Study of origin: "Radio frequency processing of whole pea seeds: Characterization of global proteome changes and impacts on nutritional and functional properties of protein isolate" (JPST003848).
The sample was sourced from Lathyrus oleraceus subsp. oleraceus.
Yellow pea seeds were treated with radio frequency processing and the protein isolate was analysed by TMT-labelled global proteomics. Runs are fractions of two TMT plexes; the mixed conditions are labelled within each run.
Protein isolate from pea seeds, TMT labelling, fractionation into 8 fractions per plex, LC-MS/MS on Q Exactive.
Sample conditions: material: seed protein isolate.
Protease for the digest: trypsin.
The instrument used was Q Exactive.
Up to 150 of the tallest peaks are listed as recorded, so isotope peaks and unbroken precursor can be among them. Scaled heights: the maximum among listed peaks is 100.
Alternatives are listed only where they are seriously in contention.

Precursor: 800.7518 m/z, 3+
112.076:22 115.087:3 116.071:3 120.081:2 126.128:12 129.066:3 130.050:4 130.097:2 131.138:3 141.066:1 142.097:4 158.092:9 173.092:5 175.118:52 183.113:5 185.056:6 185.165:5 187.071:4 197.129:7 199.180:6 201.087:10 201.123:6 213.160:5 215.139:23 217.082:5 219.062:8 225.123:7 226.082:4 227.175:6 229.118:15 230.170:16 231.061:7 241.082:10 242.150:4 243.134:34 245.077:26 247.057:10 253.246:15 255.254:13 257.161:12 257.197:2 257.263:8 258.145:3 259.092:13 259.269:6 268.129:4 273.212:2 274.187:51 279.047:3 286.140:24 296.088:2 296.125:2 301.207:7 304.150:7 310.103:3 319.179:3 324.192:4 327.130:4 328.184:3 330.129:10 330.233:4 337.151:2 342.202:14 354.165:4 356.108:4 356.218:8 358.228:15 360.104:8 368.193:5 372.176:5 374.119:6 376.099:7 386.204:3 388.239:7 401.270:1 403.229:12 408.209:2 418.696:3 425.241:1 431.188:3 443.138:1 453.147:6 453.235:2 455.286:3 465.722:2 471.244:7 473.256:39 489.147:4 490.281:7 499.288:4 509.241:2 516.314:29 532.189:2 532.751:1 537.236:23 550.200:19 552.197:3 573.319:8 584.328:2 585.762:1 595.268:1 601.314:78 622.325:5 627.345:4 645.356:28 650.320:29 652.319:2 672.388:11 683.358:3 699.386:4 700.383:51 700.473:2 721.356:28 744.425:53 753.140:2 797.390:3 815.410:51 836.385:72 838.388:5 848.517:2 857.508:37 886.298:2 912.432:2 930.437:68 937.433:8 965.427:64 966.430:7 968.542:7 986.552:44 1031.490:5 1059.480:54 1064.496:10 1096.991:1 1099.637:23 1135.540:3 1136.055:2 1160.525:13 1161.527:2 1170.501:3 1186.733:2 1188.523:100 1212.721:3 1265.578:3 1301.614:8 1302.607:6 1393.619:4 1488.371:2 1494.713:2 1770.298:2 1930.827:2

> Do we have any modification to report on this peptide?
Yes, modified as follows: a TMT 6/10/11-plex tag on the N-terminus.

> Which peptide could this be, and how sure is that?
- [TMT6plex]-QDQVDDEELLELVELEVR: firm, 99%

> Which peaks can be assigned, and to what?
175.118 [y(1)]; 274.187 [y(2)]; 403.229 [y(3)]; 516.314 [y(4)]; 645.356 [y(5)]; 744.425 [y(6)]; 857.508 [y(7)]; 986.552 [y(8)]; 1099.637 [y(9)]; 1212.721 [y(10)]; 358.228 [b(1)]; 473.256 [b(2)]; 601.314 [b(3)]; 700.383 [b(4)]; 815.410 [b(5)]; 930.437 [b(6)]; 1059.480 [b(7)]; 1188.523 [b(8)]; 1301.614 [b(9)]; 158.092 [y(1)-17]; 257.161 [y(2)-17]; 386.204 [y(3)-17]; 499.288 [y(4)-17]; 627.345 [y(5)-18]; 968.542 [y(8)-18]; 683.358 [b(4)-17]; 912.432 [b(6)-18]; 1170.501 [b(8)-18]; 330.233 [a(1)]; 573.319 [a(3)]; 672.388 [a(4)]; 1031.490 [a(7)]; 1160.525 [a(8)]; 185.165 [int. LV-28]; 199.180 [int. LL-28]; 201.123 [int. VE-28]; 213.160 [int. LV]; 215.139 [int. EL-28]; 217.082 [int. DE-28]; 225.123 [int. EL-18]; 227.175 [int. LL]; 229.118 [int. VE]; 231.061 [int. DD]; 241.082 [int. EE-18]; 243.134 [int. EL]; 245.077 [int. DE]; 259.092 [int. EE]; 324.192 [int. ELV-18]; 330.129 [int. VDD]; 342.202 [int. ELV]; 354.165 [int. EEL-18]; 356.108 [int. DEE-18]; 356.218 [int. ELL]; 360.104 [int. DDE]; 372.176 [int. EEL]; 374.119 [int. DEE]; 455.286 [int. LELV]; 471.244 [int. ELVE]; 489.147 [int. DDEE]; 230.170 [tag ion]; 126.128 [reporter]; 131.138 [reporter]; 1161.527 [a(8) iso1]; 1302.607 [b(9) iso1]

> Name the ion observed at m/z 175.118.
Peak m/z 175.118 -> y(1): the last residue (R), charge 1+.

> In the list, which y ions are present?
y1, y2, y3, y4, y5, y6, y7, y8, y9 and y10.

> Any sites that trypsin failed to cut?
There are none.